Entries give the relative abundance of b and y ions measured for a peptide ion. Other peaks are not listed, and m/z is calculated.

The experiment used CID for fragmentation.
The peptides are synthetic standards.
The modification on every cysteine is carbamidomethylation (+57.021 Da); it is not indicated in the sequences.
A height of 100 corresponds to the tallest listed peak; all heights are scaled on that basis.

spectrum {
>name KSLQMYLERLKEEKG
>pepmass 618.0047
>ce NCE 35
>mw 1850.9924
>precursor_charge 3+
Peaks
    204.134		2.0 "y2"
    333.177		5.0 "y3"
    430.253		4.0 "y7++"
    462.219		2.0 "y4"
    494.775		1.0 "y8++"
    551.317		1.0 "y9++"
    575.308		3.0 "b9++"
    588.317		29.0 "b5"
    590.314		3.0 "y5"
    631.850		1.0 "b10++"
    632.848		4.0 "y10++"
    695.897		7.0 "b11++"
    698.369		10.0 "y11++"
    703.398		1.0 "y6"
    751.381		15.0 "b6"
    760.419		17.0 "b12++"
    762.398		10.0 "y12++"
    818.940		26.0 "y13++"
    824.940		37.0 "b13++"
    859.500		2.0 "y7"
    862.456		100.0 "y14++"
    993.507		2.0 "b8"
    1262.693		2.0 "b10"
    1264.690		1.0 "y10"
}

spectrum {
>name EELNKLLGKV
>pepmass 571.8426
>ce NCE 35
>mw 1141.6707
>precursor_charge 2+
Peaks
    246.181		9.0 "y2"
    259.092		12.0 "b2"
    303.203		26.0 "y3"
    307.661		2.0 "b5++"
    372.177		5.0 "b3"
    386.258		4.0 "y7++"
    416.287		20.0 "y4"
    420.745		5.0 "b7++"
    442.800		38.0 "y8++"
    449.256		4.0 "b8++"
    486.219		6.0 "b4"
    507.321		24.0 "y9++"
    513.303		100.0 "b9++"
    529.371		18.0 "y5"
    614.314		4.0 "b5"
    657.466		14.0 "y6"
    727.398		13.0 "b6"
    771.509		23.0 "y7"
    840.483		33.0 "b7"
    884.593		22.0 "y8"
    897.504		24.0 "b8"
    1025.599		6.0 "b9"
}

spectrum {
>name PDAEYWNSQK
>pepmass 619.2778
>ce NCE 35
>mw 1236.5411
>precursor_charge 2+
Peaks
    213.087		32.9 "b2"
    275.171		4.1 "y2"
    284.124		26.0 "b3"
    362.203		15.1 "y3"
    413.167		35.6 "b4"
    476.246		27.4 "y4"
    477.719		5.5 "y7++"
    513.238		16.4 "y8++"
    570.751		11.0 "y9++"
    576.230		46.6 "b5"
    662.326		74.0 "y5"
    762.309		28.8 "b6"
    825.389		100.0 "y6"
    876.352		8.2 "b7"
    954.432		30.1 "y7"
    963.384		6.8 "b8"
    1025.469		75.3 "y8"
    1091.443		15.1 "b9"
    1140.496		24.7 "y9"
}

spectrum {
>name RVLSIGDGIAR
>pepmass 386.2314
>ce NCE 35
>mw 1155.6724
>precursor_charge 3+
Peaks
    175.119		5.0 "y1"
    180.124		2.0 "y3++"
    185.134		3.0 "b3++"
    208.634		3.0 "y4++"
    228.650		9.0 "b4++"
    246.156		76.0 "y2"
    256.177		1.0 "b2"
    266.148		17.0 "y5++"
    285.192		23.0 "b5++"
    294.659		27.0 "y6++"
    313.703		48.0 "b6++"
    351.201		5.0 "y7++"
    359.240		12.0 "y3"
    369.261		15.0 "b3"
    371.216		61.0 "b7++"
    394.717		3.0 "y8++"
    399.727		23.0 "b8++"
    416.262		46.0 "y4"
    456.293		100.0 "b4"
    491.788		8.0 "b10++"
    500.793		6.0 "y10++"
    531.289		27.0 "y5"
    569.377		64.0 "b5"
    588.310		34.0 "y6"
    626.398		14.0 "b6"
    741.425		3.0 "b7"
    798.447		6.0 "b8"
}

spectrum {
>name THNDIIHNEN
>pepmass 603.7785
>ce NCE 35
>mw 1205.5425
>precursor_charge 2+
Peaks
    239.114		46.9 "b2"
    262.103		2.5 "y2"
    353.157		6.2 "b3"
    376.146		11.1 "y3"
    416.209		6.2 "b7++"
    468.184		16.1 "b4"
    473.230		19.8 "b8++"
    513.205		46.9 "y4"
    537.752		100.0 "b9++"
    553.255		28.4 "y9++"
    581.268		32.1 "b5"
    626.289		21.0 "y5"
    694.352		38.3 "b6"
    739.373		13.6 "y6"
    831.411		24.7 "b7"
    854.400		16.1 "y7"
    945.454		8.6 "b8"
    968.443		65.4 "y8"
    1074.496		3.7 "b9"
}

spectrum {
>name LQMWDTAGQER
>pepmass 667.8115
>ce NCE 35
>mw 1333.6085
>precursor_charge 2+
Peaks
    242.150		30.0 "b2"
    304.162		6.0 "y2"
    373.190		18.0 "b3"
    432.220		5.0 "y3"
    489.242		34.0 "y4"
    547.240		9.0 "y9++"
    559.270		12.0 "b4"
    560.279		21.0 "y5"
    611.269		8.0 "y10++"
    661.326		20.0 "y6"
    674.297		2.0 "b5"
    775.344		5.0 "b6"
    776.353		47.0 "y7"
    846.381		11.0 "b7"
    903.403		3.0 "b8"
    962.433		50.0 "y8"
    1031.462		5.0 "b9"
    1093.473		100.0 "y9"
    1160.504		4.0 "b10"
}

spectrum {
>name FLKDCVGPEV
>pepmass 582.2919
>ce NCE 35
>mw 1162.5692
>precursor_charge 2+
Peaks
    247.129		2.0 "y2"
    261.160		23.0 "b2"
    344.182		26.0 "y3"
    389.255		6.0 "b3"
    401.203		64.0 "y4"
    459.231		2.0 "b8++"
    500.271		13.0 "y5"
    504.282		9.0 "b4"
    508.758		2.0 "y9++"
    523.752		69.0 "b9++"
    660.302		8.0 "y6"
    664.312		10.0 "b5"
    763.381		96.0 "b6"
    775.329		26.0 "y7"
    820.402		34.0 "b7"
    903.424		100.0 "y8"
    917.455		1.0 "b8"
    1016.508		2.0 "y9"
    1046.498		4.0 "b9"
}

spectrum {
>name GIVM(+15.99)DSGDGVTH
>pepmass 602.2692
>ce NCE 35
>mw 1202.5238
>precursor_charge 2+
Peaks
    257.124		4.0 "y2"
    270.181		4.0 "b3"
    356.193		3.0 "y3"
    413.214		6.0 "y4"
    417.217		7.0 "b4"
    467.682		11.0 "y9++"
    517.216		100.0 "y10++"
    528.241		9.0 "y5"
    532.244		6.0 "b5"
    573.758		3.0 "y11++"
    585.263		19.0 "y6"
    619.276		4.0 "b6"
    672.295		14.0 "y7"
    676.297		2.0 "b7"
    787.322		26.0 "y8"
    791.324		6.0 "b8"
    848.345		2.0 "b9"
    934.357		25.0 "y9"
    947.414		4.0 "b10"
    1033.426		5.0 "y10"
    1048.462		2.0 "b11"
}

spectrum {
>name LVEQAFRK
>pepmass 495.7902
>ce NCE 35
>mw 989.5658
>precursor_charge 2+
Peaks
    147.113		5.4 "y1"
    213.160		28.3 "b2"
    261.163		3.3 "y4++"
    303.214		12.0 "y2"
    325.193		5.4 "y5++"
    342.202		8.7 "b3"
    389.714		67.4 "y6++"
    422.737		12.0 "b7++"
    439.248		51.1 "y7++"
    450.282		31.5 "y3"
    470.261		8.7 "b4"
    521.319		50.0 "y4"
    541.298		4.3 "b5"
    649.378		55.4 "y5"
    688.366		3.3 "b6"
    778.421		100.0 "y6"
    844.468		21.7 "b7"
    877.489		5.4 "y7"
}

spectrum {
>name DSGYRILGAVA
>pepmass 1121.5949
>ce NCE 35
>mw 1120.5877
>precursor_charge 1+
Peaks
    579.252		2.0 "b5"
    805.420		1.0 "b7"
    862.442		2.0 "b8"
    919.536		5.0 "y9"
    933.479		3.0 "b9"
    1006.568		100.0 "y10"
    1032.547		18.0 "b10"
}

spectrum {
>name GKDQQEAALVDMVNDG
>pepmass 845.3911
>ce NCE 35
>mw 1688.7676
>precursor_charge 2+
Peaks
    305.109		8.0 "y3"
    404.178		7.0 "y4"
    429.209		2.0 "b4"
    535.218		8.0 "y5"
    557.268		5.0 "b5"
    578.286		2.0 "b11++"
    643.806		6.0 "b12++"
    650.245		39.0 "y6"
    686.310		10.0 "b6"
    693.340		8.0 "b13++"
    749.313		32.0 "y7"
    750.362		21.0 "b14++"
    757.348		18.0 "b7"
    807.875		47.0 "b15++"
    816.880		3.0 "y15++"
    828.385		46.0 "b8"
    862.398		18.0 "y8"
    933.435		13.0 "y9"
    941.469		39.0 "b9"
    1004.472		8.0 "y10"
    1040.537		100.0 "b10"
    1133.514		3.0 "y11"
    1155.564		14.0 "b11"
    1261.573		1.0 "y12"
    1286.604		12.0 "b12"
    1385.673		22.0 "b13"
    1389.631		2.0 "y13"
}

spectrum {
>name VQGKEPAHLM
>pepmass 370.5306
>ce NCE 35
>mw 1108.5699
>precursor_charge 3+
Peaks
    150.058		6.0 "y1"
    207.129		1.0 "b4++"
    228.134		19.0 "b2"
    263.142		13.0 "y2"
    271.650		14.0 "b5++"
    285.156		19.0 "b3"
    320.177		1.0 "b6++"
    349.171		25.0 "y6++"
    355.695		4.0 "b7++"
    400.201		2.0 "y3"
    413.251		4.0 "b4"
    424.225		12.0 "b8++"
    441.729		100.0 "y8++"
    471.238		4.0 "y4"
    480.767		24.0 "b9++"
    505.758		32.0 "y9++"
    542.293		5.0 "b5"
    568.291		18.0 "y5"
    697.334		4.0 "y6"
}

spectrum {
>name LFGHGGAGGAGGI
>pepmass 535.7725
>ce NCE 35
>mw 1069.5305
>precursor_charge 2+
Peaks
    189.123		9.0 "y2"
    246.145		14.0 "y3"
    261.160		8.0 "b2"
    285.145		2.0 "b6++"
    317.182		6.0 "y4"
    318.181		3.0 "b3"
    320.664		1.0 "b7++"
    374.203		5.0 "y5"
    377.685		11.0 "b9++"
    405.696		46.0 "y11++"
    413.204		21.0 "b10++"
    431.225		16.0 "y6"
    441.714		25.0 "b11++"
    455.240		14.0 "b4"
    470.225		100.0 "b12++"
    479.230		52.0 "y12++"
    502.262		5.0 "y7"
    512.262		37.0 "b5"
    559.283		4.0 "y8"
    569.283		5.0 "b6"
    616.305		14.0 "y9"
    640.320		24.0 "b7"
    697.342		18.0 "b8"
    753.364		6.0 "y10"
    754.363		17.0 "b9"
    810.385		45.0 "y11"
    825.400		71.0 "b10"
    882.422		32.0 "b11"
    939.443		39.0 "b12"
    957.454		5.0 "y12"
}

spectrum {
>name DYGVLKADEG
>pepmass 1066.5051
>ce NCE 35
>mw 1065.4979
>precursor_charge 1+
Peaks
    336.119		9.0 "b3"
    435.187		15.0 "b4"
    519.241		26.0 "y5"
    548.271		30.0 "b5"
    632.325		33.0 "y6"
    676.366		13.0 "b6"
    731.393		6.0 "y7"
    747.404		69.0 "b7"
    788.415		18.0 "y8"
    862.430		66.0 "b8"
    951.478		84.0 "y9"
    991.473		100.0 "b9"
}